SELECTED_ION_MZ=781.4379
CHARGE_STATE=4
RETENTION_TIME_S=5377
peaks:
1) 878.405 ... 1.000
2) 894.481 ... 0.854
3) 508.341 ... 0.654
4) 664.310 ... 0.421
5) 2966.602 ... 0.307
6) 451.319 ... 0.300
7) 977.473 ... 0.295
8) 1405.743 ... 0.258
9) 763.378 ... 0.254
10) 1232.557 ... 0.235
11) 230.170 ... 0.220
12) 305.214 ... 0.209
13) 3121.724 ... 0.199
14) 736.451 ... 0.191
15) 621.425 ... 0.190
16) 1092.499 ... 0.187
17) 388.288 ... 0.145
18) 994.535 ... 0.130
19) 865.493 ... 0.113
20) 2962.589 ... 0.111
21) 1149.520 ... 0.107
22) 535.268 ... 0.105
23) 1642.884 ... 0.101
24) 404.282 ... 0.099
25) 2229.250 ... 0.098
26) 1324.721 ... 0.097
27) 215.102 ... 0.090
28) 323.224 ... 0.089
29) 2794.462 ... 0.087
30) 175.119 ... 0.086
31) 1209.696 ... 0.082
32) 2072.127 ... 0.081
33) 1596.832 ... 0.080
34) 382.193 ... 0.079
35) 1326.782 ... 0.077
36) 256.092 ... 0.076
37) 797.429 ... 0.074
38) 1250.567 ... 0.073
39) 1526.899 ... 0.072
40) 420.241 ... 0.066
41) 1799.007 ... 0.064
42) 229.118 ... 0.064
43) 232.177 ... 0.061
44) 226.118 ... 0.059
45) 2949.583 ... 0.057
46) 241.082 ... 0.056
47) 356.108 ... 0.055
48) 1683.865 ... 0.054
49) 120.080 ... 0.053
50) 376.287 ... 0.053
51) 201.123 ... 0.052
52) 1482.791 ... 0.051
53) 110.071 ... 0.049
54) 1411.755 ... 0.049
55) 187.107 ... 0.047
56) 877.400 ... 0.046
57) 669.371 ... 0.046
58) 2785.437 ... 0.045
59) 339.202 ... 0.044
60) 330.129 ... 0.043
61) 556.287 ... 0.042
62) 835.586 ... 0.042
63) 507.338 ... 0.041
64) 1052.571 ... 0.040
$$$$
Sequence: [+304.2071]-VK[+304.2071]EEDDSANSLK[+304.2071]PGALFFSR
Conf.: firm
Modified residues: a TMTpro tag on the N-terminus, a TMTpro tag on K2 and a TMTpro tag on K12
Molecular formula: C121[13C]21H227N29[15N]6O42
Theoretical neutral mass: 3121.7229 Da
Intensity explained: 25%
Backbone bonds with an ion: 13 of 19
Protein: DNA repair protein XRCC1 (Xrcc1, Q60596)
Species: Mus musculus
Identified fragments:
- immonium F, 120.080
- y1, 175.119
- PGA internal, 226.118
- tag ion, 305.214
- PGAL internal, 339.202
- a1, 376.287
- b1, 404.282
- y4, 556.287
- y5, 669.371
- y7, 797.429
- y8, 894.481
- b5, 1209.696
- b6, 1324.721
- y9, 1326.782
- b7, 1411.755
- b8, 1482.791
- y11, 1526.899
- b9, 1596.832
- b10, 1683.865
- y14, 1799.007
- b12, 2229.250

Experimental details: The sample was obtained from Mus musculus. The sample: material: chondrocytes; extract: total protein (unenriched); fraction: 01. Proteolytic enzyme: trypsin. Acquired on Orbitrap Fusion Lumos.